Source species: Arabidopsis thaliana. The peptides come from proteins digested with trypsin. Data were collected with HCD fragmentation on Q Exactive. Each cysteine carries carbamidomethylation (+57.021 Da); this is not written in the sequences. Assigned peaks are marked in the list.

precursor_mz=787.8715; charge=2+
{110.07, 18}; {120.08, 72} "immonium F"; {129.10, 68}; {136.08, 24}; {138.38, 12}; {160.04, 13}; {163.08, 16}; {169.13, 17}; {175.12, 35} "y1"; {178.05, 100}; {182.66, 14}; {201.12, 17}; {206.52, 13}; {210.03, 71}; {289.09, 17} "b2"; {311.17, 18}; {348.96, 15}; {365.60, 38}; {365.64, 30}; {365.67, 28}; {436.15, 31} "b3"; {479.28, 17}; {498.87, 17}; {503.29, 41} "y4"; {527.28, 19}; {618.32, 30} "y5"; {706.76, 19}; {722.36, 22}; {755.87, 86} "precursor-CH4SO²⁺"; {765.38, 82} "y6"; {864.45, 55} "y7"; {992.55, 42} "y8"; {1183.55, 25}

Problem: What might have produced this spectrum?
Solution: [Acetyl]-MDFM[Oxidation]KVFDQTVR
Certainty: secure
Also possible: none

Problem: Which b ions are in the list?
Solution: b2 and b3.

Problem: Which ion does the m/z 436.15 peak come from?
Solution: m/z 436.15, ion b3, the first 3 residues (MDF), charge 1+.